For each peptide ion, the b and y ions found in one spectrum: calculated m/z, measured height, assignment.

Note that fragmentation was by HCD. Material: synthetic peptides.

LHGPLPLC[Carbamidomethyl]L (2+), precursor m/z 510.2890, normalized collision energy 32
132.102 / 34 y1; 251.150 / 27 b2; 292.133 / 100 y2; 308.184 / 56 b6²⁺; 364.726 / 5 b7²⁺; 405.224 / 17 b4
502.269 / 21 y4; 518.309 / 73 b5; 615.353 / 16 y5; 728.445 / 90 b7; 888.476 / 21 b8; 906.487 / 4 y8

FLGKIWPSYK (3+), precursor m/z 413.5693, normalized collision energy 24
147.113 / 4 y1; 247.634 / 7 y4²⁺; 261.160 / 11 b2; 310.176 / 3 y2; 373.223 / 2 b6²⁺; 397.208 / 5 y3
446.276 / 1 b4; 461.263 / 5 y7²⁺; 489.774 / 100 y8²⁺; 494.261 / 35 y4; 546.316 / 58 y9²⁺; 559.360 / 3 b5
680.340 / 15 y5; 745.440 / 2 b6; 793.424 / 16 y6

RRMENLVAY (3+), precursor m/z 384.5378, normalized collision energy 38
157.108 / 3 b2²⁺; 182.081 / 52 y1; 253.118 / 8 y2; 287.150 / 28 b4²⁺; 344.171 / 100 b5²⁺; 400.713 / 32 b6²⁺
450.248 / 11 b7²⁺; 573.293 / 2 b4; 687.336 / 14 b5; 800.420 / 6 b6

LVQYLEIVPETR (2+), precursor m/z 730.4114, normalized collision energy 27
175.119 / 3 y1; 213.160 / 19 b2; 276.167 / 12 y2; 341.218 / 52 b3; 405.209 / 10 y3; 502.262 / 100 y4
504.282 / 24 b4; 601.330 / 52 y5; 617.366 / 12 b5; 624.335 / 10 y10²⁺; 714.414 / 46 y6; 746.408 / 17 b6
843.457 / 75 y7; 859.492 / 9 b7; 956.541 / 47 y8; 958.561 / 3 b8; 1119.604 / 40 y9; 1247.663 / 12 y10

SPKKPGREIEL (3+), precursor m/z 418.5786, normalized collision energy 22
132.102 / 44 y1; 157.097 / 5 b3²⁺; 185.092 / 6 b2; 261.145 / 2 y2; 313.187 / 3 b3; 407.227 / 6 y7²⁺
440.754 / 5 b8²⁺; 441.282 / 2 b4; 471.274 / 2 y8²⁺; 497.296 / 14 b9²⁺; 535.322 / 9 y9²⁺; 561.817 / 100 b10²⁺
583.848 / 6 y10²⁺; 813.446 / 2 y7

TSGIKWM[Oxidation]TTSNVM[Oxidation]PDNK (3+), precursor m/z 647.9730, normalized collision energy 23
147.113 / 3 y1; 189.087 / 48 b2; 246.108 / 7 b3; 261.156 / 17 y2; 310.639 / 7 y5²⁺; 359.193 / 10 b4
360.173 / 9 y6²⁺; 410.705 / 9 b7²⁺; 417.195 / 10 y7²⁺; 460.711 / 14 y8²⁺; 461.229 / 14 b8²⁺; 473.235 / 90 y4
511.235 / 9 y9²⁺; 511.752 / 16 b9²⁺; 555.268 / 9 b10²⁺; 612.290 / 22 b11²⁺; 620.271 / 57 y5; 661.824 / 51 b12²⁺
673.367 / 3 b6; 719.339 / 33 y6; 735.342 / 26 b13²⁺; 783.868 / 3 b14²⁺; 792.363 / 25 y13²⁺; 820.402 / 13 b7
833.382 / 35 y7; 848.905 / 3 y14²⁺; 877.416 / 100 y15²⁺; 920.414 / 70 y8; 920.932 / 29 y16²⁺; 1021.462 / 10 y9
1022.498 / 13 b9; 1109.530 / 7 b10; 1122.510 / 6 y10

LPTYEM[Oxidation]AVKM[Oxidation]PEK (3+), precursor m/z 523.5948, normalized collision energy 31
147.113 / 21 y1; 187.108 / 7 y3²⁺; 211.144 / 21 b2; 373.208 / 24 y3; 374.207 / 7 y6²⁺; 483.243 / 10 y8²⁺
520.244 / 10 y4; 547.765 / 17 y9²⁺; 629.296 / 45 y10²⁺; 648.339 / 45 y5; 679.820 / 100 y11²⁺; 728.347 / 93 y12²⁺
747.407 / 7 y6; 818.444 / 7 y7